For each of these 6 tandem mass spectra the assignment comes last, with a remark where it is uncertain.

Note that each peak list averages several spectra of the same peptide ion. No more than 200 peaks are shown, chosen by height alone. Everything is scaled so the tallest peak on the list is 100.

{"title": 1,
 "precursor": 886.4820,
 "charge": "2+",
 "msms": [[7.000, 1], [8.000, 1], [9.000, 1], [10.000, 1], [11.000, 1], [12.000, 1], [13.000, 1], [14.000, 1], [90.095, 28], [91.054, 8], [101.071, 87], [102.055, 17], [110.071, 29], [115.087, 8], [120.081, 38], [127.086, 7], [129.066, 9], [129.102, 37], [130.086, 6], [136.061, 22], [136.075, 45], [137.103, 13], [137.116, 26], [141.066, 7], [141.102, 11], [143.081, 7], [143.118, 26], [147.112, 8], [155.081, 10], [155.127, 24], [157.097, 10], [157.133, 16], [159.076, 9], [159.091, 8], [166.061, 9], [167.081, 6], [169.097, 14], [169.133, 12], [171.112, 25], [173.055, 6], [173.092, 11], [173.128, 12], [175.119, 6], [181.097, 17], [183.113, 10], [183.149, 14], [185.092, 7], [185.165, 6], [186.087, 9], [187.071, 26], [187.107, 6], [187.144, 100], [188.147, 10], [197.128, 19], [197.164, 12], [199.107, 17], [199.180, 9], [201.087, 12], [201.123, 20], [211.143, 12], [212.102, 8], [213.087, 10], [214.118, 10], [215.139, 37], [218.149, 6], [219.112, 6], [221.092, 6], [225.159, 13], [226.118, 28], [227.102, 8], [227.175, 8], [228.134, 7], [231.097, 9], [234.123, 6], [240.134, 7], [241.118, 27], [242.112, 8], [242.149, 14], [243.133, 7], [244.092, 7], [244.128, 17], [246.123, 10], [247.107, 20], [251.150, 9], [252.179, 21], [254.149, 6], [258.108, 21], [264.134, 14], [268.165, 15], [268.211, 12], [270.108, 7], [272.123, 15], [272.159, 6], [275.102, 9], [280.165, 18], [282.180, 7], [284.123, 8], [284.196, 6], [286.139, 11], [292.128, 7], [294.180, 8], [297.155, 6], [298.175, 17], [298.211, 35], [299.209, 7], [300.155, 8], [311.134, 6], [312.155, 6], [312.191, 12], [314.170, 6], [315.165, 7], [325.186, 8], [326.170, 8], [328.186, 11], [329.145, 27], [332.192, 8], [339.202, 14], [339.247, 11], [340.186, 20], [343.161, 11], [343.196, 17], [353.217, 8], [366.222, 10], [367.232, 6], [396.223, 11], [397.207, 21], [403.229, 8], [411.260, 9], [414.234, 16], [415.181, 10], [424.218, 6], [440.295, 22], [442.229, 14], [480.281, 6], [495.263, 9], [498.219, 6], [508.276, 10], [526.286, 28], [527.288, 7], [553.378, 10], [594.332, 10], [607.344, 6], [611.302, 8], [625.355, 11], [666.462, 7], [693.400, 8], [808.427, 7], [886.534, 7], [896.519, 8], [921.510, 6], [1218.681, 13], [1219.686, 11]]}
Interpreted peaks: 101.071 (Imm-Q), 102.055 (Imm-E), 136.075 (Imm-Y), 137.116 (y1-H2O), 155.127 (y1), 187.144 (a2), 188.147 (a2 M+1), 197.128 (b2-H2O), 215.139 (b2), 268.211 (y2), 325.186 (b3-H2O), 326.170 (b3-NH3), 339.247 (y3), 343.196 (b3), 440.295 (y4), 553.378 (y5), 666.462 (y6), 896.519 (y8)
Ranked matches:
#1 TLQYGEALDDLLTAIK[+8.0142], probability 0.99

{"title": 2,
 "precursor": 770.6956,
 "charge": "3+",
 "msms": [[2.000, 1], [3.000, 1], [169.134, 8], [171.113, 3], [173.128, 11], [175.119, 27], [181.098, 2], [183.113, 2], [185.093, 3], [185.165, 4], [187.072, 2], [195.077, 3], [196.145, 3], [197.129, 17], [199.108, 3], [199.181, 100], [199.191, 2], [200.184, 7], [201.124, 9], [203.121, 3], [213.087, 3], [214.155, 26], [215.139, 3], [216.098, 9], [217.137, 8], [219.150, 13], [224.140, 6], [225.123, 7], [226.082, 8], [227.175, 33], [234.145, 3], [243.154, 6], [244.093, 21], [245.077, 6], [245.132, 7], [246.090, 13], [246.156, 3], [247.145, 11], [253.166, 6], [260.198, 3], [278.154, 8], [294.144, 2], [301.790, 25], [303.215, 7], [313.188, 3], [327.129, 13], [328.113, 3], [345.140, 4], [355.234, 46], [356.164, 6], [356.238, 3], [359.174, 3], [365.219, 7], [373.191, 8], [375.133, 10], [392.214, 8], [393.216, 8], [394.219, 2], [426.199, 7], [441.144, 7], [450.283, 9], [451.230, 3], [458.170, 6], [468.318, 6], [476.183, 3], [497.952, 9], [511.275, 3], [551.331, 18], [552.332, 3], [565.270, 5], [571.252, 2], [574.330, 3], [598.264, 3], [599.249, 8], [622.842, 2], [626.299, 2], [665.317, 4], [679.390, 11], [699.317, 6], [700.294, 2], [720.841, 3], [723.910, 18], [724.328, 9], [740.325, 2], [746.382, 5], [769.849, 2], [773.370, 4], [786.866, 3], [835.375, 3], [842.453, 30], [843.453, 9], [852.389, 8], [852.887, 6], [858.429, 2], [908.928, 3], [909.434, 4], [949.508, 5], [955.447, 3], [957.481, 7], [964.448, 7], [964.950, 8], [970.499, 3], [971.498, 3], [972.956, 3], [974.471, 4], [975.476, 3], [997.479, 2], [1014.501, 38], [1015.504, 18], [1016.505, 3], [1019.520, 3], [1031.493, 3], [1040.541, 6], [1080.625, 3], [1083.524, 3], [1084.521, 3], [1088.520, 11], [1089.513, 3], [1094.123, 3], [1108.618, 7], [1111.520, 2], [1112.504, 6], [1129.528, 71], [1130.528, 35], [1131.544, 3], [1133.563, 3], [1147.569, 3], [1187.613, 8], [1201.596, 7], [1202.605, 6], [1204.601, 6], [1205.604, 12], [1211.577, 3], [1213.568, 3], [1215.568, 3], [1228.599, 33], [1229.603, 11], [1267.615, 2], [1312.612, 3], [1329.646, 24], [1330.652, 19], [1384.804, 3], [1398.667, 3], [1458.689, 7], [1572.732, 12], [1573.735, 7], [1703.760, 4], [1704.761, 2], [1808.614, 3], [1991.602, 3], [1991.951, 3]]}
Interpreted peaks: 199.181 (a2), 200.184 (a2 M+1), 227.175 (b2), 234.145 (y2), 246.156 (y4-H2O(2+)), 327.129 (int NET-H2O), 345.140 (int NET), 355.234 (b3), 356.238 (b3 M+1), 359.174 (int LMN), 373.191 (int QLM), 375.133 (int MNE), 468.318 (b4), 476.183 (int MNET), 1312.612 (b12-NH3), 1329.646 (b12), 1330.652 (b12 M+1)
Ranked matches:
#1 LIQLMNETVDGDY[+79.9663]QTFKSK, probability 0.70
#2 LIQLMNETVDGDYQT[+79.9663]FKSK, probability 0.15

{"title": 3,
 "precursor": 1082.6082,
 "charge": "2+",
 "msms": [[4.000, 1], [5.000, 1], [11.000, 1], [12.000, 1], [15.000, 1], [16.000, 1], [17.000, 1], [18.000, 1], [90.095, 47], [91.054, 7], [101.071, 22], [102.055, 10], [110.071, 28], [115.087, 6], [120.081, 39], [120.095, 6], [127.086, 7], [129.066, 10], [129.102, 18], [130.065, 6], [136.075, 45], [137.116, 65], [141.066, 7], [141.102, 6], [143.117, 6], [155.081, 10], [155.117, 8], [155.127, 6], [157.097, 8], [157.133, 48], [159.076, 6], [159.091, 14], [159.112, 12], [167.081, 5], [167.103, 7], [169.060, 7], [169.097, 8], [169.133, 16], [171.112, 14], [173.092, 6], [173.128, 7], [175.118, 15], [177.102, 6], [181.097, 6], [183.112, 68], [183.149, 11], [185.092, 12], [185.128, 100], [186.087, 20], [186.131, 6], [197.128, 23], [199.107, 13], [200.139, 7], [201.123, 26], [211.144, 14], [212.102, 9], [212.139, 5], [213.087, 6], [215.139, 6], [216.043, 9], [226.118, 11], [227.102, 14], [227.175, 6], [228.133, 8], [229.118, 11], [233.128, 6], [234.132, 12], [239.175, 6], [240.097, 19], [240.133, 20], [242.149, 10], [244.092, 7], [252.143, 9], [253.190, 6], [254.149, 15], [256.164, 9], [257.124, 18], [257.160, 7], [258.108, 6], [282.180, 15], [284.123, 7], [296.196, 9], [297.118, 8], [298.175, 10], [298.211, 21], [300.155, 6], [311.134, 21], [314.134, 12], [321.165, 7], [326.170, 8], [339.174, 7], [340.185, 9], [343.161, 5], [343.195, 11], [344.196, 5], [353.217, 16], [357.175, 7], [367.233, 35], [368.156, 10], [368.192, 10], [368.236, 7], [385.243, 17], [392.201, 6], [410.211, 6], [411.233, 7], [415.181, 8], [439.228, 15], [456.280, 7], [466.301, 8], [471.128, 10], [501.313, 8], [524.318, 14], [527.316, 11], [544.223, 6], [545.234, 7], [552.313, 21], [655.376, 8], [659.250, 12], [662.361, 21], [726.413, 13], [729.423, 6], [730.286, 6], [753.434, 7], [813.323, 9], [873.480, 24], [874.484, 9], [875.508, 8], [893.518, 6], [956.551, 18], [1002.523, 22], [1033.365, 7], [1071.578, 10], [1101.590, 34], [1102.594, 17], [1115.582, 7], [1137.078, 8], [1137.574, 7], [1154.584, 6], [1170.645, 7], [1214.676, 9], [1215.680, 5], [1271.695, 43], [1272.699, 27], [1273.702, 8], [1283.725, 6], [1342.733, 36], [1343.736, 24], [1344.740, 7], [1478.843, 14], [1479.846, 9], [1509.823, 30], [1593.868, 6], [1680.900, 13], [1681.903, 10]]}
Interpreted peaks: 101.071 (Imm-Q), 102.055 (Imm-E), 120.081 (Imm-F), 157.133 (a2), 185.128 (b2), 186.131 (b2 M+1), 242.149 (int AGI), 256.164 (y2), 298.211 (b3), 321.165 (int SDK[+8.0142]-H2O), 326.170 (y3-NH3), 339.174 (int SDK[+8.0142]), 343.195 (y3), 344.196 (y3 M+1), 367.233 (b4-H2O), 368.236 (b4-H2O M+1), 385.243 (b4), 410.211 (int SDK[+8.0142]A), 456.280 (y4), 466.301 (b5-H2O), 527.316 (y5), 655.376 (y6), 726.413 (y7), 873.480 (y8), 874.484 (y8 M+1), 875.508 (b9-H2O), 893.518 (b9), 1002.523 (y9), 1101.590 (y10), 1102.594 (y10 M+1), 1214.676 (y11), 1215.680 (y11 M+1), 1271.695 (y12), 1272.699 (y12 M+1), 1273.702 (y12 M+2), 1342.733 (y13), 1343.736 (y13 M+1), 1344.740 (y13 M+2), 1478.843 (y14), 1479.846 (y14 M+1), 1593.868 (y15), 1680.900 (y16), 1681.903 (y16 M+1)
Ranked matches:
#1 ALLSVSDK[+8.0142]AGIVEFAQALSAR[+10.0083], probability 0.99

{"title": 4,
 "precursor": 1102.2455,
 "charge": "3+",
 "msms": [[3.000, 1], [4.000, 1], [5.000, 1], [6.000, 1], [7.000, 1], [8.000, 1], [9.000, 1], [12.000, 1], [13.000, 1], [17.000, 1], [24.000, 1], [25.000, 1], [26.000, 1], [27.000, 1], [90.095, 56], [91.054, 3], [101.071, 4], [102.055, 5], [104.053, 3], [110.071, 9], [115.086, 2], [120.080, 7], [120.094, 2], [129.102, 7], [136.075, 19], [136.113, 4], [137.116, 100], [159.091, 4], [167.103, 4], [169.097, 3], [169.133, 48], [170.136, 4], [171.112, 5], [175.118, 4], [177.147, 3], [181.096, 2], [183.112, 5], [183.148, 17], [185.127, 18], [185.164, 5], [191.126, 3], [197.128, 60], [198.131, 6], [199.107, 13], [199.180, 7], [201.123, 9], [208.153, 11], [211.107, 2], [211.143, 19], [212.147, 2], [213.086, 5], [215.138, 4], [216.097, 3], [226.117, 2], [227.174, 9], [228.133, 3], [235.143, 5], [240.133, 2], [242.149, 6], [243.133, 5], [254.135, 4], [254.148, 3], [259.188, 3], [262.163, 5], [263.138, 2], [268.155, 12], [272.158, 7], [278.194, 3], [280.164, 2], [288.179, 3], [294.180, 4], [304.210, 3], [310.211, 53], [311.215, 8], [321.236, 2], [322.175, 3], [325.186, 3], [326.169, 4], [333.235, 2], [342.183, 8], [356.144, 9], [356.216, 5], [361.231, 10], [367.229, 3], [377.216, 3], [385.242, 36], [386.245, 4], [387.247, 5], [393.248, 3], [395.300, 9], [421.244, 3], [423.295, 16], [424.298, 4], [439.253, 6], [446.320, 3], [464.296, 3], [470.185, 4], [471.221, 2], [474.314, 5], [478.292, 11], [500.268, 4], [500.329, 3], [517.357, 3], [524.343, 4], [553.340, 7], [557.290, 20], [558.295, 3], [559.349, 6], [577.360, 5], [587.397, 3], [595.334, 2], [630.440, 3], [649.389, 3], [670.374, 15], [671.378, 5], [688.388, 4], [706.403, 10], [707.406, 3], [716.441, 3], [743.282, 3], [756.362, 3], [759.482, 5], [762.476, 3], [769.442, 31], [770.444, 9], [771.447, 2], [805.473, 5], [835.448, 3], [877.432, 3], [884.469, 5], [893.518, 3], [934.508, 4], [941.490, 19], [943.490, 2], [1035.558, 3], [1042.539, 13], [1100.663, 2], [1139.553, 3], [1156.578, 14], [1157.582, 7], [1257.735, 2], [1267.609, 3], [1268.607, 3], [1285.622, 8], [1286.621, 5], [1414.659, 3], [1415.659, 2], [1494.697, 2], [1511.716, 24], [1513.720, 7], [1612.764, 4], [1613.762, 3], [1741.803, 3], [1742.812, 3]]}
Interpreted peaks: 102.055 (Imm-E), 104.053 (Imm-M), 183.112 (b2-NH3), 185.127 (y1), 254.148 (y2-H2O), 272.158 (y2), 280.164 (b3-NH3), 310.211 (int PVL), 311.215 (int PVL M+1), 356.144 (int PEE), 356.216 (int LLE), 367.229 (y3-H2O), 385.242 (y3), 386.245 (y3 M+1), 423.295 (int PVLL), 424.298 (int PVLL M+1), 470.185 (int PEEN), 500.268 (y4), 557.290 (y5), 558.295 (y5 M+1), 649.389 (int PVLLEP), 670.374 (y6), 671.378 (y6 M+1), 756.362 (y14(2+)), 769.442 (y7), 770.444 (y7 M+1), 771.447 (y7 M+2), 884.469 (y8), 941.490 (y9), 1042.539 (y10), 1139.553 (y11-NH3), 1156.578 (y11), 1157.582 (y11 M+1), 1267.609 (y12-H2O), 1268.607 (y12-H2O M+1), 1285.622 (y12), 1286.621 (y12 M+1), 1414.659 (y13), 1415.659 (y13 M+1), 1494.697 (y14-NH3), 1511.716 (y14), 1612.764 (y15), 1613.762 (y15 M+1), 1741.803 (y16), 1742.812 (y16 M+1)
Ranked matches:
#1 AKPVLLEPIM[+15.9949]KVEVETPEENTGDVIGDLSR[+10.0083], probability 0.98

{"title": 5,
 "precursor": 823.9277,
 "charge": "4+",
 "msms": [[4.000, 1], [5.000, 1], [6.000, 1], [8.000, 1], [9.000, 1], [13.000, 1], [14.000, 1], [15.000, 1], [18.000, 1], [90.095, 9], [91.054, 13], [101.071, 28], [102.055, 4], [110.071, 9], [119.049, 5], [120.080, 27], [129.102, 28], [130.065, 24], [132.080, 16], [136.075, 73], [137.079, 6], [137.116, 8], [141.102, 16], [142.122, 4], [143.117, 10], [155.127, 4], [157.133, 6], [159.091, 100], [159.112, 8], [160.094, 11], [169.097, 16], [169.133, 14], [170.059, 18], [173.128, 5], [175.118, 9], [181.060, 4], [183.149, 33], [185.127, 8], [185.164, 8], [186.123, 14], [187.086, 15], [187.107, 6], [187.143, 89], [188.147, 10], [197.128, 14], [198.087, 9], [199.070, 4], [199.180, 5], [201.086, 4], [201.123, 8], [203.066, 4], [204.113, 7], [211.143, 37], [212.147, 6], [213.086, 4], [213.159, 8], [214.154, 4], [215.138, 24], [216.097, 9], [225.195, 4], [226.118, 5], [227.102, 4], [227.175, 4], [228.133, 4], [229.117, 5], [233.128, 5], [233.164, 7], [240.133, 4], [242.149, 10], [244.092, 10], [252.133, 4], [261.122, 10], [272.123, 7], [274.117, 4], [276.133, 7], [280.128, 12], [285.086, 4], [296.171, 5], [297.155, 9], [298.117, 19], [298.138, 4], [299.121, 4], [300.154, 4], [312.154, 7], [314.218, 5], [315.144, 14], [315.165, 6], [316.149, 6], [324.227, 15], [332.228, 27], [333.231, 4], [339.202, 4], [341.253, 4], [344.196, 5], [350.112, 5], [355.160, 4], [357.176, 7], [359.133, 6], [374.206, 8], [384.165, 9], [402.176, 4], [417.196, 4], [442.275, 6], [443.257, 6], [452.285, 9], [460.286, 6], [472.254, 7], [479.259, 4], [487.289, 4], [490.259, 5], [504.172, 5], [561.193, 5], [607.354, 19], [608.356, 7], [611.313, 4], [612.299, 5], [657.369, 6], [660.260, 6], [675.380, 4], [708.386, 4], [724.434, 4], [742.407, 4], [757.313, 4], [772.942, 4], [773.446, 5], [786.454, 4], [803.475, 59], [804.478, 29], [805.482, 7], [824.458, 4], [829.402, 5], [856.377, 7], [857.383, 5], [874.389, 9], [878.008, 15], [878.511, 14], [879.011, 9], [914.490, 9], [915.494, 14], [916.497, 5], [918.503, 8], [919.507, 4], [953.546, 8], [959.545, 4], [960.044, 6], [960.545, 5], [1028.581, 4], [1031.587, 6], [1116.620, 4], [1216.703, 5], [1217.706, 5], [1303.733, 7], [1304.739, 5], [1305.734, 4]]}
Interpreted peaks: 101.071 (Imm-Q), 120.080 (Imm-F), 136.075 (Imm-Y), 137.079 (Imm-Y M+1), 159.091 (Imm-W), 160.094 (Imm-W M+1), 187.107 (y1-H2O), 187.143 (a2), 188.147 (a2 M+1), 197.128 (b2-H2O), 215.138 (b2), 272.123 (int DGV), 296.171 (y4-NH3(2+)), 297.155 (int QSV-H2O), 298.138 (int LSD-H2O), 312.154 (int DPV), 315.165 (int QSV), 316.149 (int LSD), 324.227 (int PLL), 344.196 (int PVF), 359.133 (int WDG), 374.206 (int YPL), 384.165 (int WQS-H2O), 402.176 (int WQS), 417.196 (b4), 443.257 (y3-H2O), 452.285 (int PLLQ), 472.254 (int PVFQ), 487.289 (int YPLL), 504.172 (int SDWD), 708.386 (y12-NH3(2+)), 757.313 (b7-H2O), 773.446 (y13(2+)), 856.377 (b8-H2O), 857.383 (b8-H2O M+1), 874.389 (b8), 960.044 (y16(2+)), 960.545 (y16(2+) M+1)
Ranked matches:
#1 TLSDWDGVWQSVYPLLQSGKLDPVFQKK[+58.0055], probability 0.60

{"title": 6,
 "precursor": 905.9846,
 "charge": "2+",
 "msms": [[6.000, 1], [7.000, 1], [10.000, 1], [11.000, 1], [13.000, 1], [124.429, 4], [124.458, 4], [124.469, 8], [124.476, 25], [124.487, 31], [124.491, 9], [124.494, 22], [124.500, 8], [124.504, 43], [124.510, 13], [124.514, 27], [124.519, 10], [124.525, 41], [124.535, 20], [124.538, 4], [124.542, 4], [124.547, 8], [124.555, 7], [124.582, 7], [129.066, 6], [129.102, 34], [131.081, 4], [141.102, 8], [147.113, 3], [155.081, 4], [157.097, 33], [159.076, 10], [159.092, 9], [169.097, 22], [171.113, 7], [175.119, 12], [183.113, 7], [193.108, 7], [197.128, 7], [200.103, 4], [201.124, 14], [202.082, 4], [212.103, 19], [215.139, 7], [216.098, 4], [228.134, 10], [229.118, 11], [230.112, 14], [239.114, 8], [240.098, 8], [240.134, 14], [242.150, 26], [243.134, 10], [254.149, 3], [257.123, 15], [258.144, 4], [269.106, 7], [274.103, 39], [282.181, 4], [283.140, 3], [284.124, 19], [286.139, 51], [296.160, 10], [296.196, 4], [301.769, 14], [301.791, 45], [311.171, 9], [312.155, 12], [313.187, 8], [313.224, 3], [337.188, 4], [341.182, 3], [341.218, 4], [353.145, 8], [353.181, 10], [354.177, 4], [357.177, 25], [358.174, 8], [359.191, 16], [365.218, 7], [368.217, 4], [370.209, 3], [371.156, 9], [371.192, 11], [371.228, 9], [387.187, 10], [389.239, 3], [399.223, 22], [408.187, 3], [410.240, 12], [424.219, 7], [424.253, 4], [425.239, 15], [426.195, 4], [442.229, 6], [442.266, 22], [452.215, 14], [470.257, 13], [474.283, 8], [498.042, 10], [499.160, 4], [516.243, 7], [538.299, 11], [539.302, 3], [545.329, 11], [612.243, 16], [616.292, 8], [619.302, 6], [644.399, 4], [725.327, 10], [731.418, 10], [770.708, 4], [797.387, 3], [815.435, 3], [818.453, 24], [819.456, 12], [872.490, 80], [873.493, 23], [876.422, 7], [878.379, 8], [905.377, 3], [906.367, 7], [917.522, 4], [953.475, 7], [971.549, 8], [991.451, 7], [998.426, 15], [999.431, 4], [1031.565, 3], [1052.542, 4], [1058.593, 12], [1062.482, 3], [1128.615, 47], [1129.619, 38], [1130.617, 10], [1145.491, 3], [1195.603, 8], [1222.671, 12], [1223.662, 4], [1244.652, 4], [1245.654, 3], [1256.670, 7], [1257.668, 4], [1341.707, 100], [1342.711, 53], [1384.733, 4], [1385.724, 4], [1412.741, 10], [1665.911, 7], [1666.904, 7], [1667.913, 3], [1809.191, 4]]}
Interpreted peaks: 129.102 (a2), 147.113 (y1), 157.097 (b2), 258.144 (a3), 274.103 (int GES), 282.181 (int LAP), 284.124 (int PGE), 286.139 (b3), 371.156 (int PGES), 371.228 (y3-H2O), 389.239 (y3), 399.223 (b4), 442.266 (a5), 470.257 (b5), 545.329 (y5), 644.399 (y6), 872.490 (y8), 873.493 (y8 M+1), 971.549 (y9), 1058.593 (y10), 1244.652 (y12), 1245.654 (y12 M+1), 1341.707 (y13), 1342.711 (y13 M+1), 1412.741 (y14)
Ranked matches:
#1 GVELAPGESVPMVGVVE[+14.0157]K, probability 0.90
#2 GVELAPGESVPMVGVVEK[+14.0157], probability 0.05

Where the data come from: The sample was prepared from Escherichia coli. Fragmentation: HCD.